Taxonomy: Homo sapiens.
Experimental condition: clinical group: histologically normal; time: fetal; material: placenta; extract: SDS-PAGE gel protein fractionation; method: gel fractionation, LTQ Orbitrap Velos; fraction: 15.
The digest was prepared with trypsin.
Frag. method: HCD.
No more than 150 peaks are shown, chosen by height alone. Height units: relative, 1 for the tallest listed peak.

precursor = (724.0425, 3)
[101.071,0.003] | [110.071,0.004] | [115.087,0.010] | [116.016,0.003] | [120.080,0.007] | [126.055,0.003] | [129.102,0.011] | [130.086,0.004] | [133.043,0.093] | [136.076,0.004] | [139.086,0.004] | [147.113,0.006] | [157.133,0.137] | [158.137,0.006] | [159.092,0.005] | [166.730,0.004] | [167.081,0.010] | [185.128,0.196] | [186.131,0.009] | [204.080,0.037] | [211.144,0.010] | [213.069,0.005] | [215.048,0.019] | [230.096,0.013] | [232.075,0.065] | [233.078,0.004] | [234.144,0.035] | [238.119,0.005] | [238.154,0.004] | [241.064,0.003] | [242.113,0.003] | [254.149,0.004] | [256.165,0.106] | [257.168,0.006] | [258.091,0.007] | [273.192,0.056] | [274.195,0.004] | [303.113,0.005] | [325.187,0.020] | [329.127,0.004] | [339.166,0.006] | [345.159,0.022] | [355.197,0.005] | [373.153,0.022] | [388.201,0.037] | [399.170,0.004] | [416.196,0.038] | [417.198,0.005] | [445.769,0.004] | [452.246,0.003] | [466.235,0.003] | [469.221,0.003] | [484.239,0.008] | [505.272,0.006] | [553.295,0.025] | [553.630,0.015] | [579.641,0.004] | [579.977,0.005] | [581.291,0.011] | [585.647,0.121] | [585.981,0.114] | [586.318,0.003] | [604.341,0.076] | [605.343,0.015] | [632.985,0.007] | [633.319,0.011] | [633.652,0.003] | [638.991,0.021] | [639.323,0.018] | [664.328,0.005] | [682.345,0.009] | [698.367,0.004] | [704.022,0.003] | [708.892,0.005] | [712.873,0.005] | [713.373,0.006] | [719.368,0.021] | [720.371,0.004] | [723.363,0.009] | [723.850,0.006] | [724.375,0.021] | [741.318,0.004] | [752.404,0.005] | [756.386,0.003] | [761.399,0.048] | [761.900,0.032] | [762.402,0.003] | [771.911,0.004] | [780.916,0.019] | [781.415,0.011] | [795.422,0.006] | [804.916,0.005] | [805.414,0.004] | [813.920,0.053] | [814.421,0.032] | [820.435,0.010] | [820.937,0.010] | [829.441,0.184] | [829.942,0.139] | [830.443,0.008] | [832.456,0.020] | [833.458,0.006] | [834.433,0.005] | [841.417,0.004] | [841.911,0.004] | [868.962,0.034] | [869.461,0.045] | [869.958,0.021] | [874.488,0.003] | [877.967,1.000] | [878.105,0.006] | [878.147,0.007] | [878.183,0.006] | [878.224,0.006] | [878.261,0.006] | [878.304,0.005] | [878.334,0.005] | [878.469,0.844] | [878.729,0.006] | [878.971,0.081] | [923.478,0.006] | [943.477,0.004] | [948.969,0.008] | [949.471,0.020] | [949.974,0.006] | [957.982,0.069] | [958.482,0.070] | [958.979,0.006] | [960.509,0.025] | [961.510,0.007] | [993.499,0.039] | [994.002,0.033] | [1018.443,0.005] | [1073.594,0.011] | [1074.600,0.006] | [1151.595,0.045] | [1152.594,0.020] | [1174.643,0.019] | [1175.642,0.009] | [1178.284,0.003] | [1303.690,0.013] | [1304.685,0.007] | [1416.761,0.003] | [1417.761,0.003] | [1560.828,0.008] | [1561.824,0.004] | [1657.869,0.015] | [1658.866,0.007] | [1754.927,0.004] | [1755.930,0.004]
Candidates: {"ALAC(cam)PPGSLETLQLDVRDSK": "confident, 99%"}
Formula: C92H156N26O32S
Error: -2.0 ppm
Backbone bonds with an ion: 17 of 19
Source protein: 17-beta-hydroxysteroid dehydrogenase type 1 (HSD17B1, P14061)
Residues: 52-71
Protein's organism: Homo sapiens
Order taken from the database: A1-L2, R17-D18
Explained peaks: imm(Q) = 101.071, y1-H2O = 129.102, y1-NH3 = 130.086, imm(C(cam)) = 133.043, y1 = 147.113, a2 = 157.133, a2 isotope = 158.137, b2 = 185.128, b2 isotope = 186.131, internal AC(cam)-CO = 204.080, internal C(cam)P-CO = 230.096, internal AC(cam) = 232.075, internal AC(cam) isotope = 233.078, y2 = 234.144, b3-H2O = 238.154, internal PGS = 242.113, b3 = 256.165, b3 isotope = 257.168, internal C(cam)P = 258.091, internal AC(cam)P = 329.127, internal PPGS = 339.166, internal LAC(cam) = 345.159, internal PGSL = 355.197, a4 = 388.201, b4 = 416.196, b4 isotope = 417.198, internal PPGSL = 452.246, internal PGSLE = 484.239, y4 = 505.272, internal PPGSLE = 581.291, y5 = 604.341, y5 isotope = 605.343, y17^3 = 638.991, y17^3 isotope = 639.323, y12^2 = 708.892, y6 = 719.368, y6 isotope = 720.371, y13^2 = 752.404, y14-H2O^2 = 771.911, y14^2 = 780.916, y14^2 isotope = 781.415, y15-H2O^2 = 820.435, y15-H2O^2 isotope = 820.937, y15^2 = 829.441, y15^2 isotope = 829.942, y15^2 2nd isotope = 830.443, y7 = 832.456, y7 isotope = 833.458, y16-H2O^2 = 868.962, y16-NH3^2 = 869.461, y16-NH3^2 isotope = 869.958, y16^2 = 877.967, y8-NH3 = 943.477, y17-H2O^2 = 948.969, y17-NH3^2 = 949.471, y17-NH3^2 isotope = 949.974, y17^2 = 957.982, y17^2 isotope = 958.482, y17^2 2nd isotope = 958.979, y8 = 960.509, y8 isotope = 961.510, y18^2 = 993.499, y18^2 isotope = 994.002, y9 = 1073.594, y9 isotope = 1074.600, y10 = 1174.643, y10 isotope = 1175.642, y11 = 1303.690, y11 isotope = 1304.685, y12 = 1416.761, y12 isotope = 1417.761, y14 = 1560.828, y14 isotope = 1561.824, y15 = 1657.869, y15 isotope = 1658.866, y16 = 1754.927, y16 isotope = 1755.930